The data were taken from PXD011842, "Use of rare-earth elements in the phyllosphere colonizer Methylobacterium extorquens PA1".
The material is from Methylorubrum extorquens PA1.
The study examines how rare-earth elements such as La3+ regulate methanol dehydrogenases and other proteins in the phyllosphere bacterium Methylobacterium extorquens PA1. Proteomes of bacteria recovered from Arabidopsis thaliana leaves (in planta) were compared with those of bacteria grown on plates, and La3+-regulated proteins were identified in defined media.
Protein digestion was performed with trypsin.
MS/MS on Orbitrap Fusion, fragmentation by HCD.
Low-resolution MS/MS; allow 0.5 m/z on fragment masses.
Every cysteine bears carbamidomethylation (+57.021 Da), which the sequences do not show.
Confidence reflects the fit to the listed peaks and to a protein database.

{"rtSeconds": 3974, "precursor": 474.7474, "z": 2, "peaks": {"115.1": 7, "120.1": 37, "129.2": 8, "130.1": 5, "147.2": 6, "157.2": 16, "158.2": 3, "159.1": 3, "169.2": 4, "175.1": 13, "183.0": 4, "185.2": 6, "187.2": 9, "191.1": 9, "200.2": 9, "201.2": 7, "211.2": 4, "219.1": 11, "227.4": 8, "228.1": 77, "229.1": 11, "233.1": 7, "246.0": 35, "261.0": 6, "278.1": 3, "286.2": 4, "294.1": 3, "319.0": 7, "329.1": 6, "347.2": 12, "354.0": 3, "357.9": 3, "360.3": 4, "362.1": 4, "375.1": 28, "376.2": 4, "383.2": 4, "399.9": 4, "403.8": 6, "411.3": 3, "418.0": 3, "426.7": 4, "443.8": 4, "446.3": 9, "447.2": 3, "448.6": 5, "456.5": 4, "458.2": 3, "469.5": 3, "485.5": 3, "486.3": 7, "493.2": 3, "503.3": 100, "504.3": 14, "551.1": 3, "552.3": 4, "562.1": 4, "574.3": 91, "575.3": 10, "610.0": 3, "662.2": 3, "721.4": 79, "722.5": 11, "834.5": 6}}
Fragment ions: 115.1: b1, 120.1: imm(F), 157.2: y1-H2O, 175.1: y1, 200.2: a2, 228.1: b2, 246.0: y2, 347.2: a3, 375.1: y3 or b3, 446.3: y4 or b4, 503.3: y5, 504.3: y5 iso1, 574.3: y6, 575.3: y6 iso1, 721.4: y7, 722.5: y7 iso1, 834.5: y8
Shortlist:
1. [Carbamyl]-AIFAGAEAR: 85%
Mods: carbamylation on the N-terminus | Elemental formula: C41H65N13O13 | Monoisotopic mass: 947.4825 Da | Error: -2.4 ppm | Explained intensity: 71% | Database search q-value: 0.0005 | Precursor neutral mass: 947.480 Da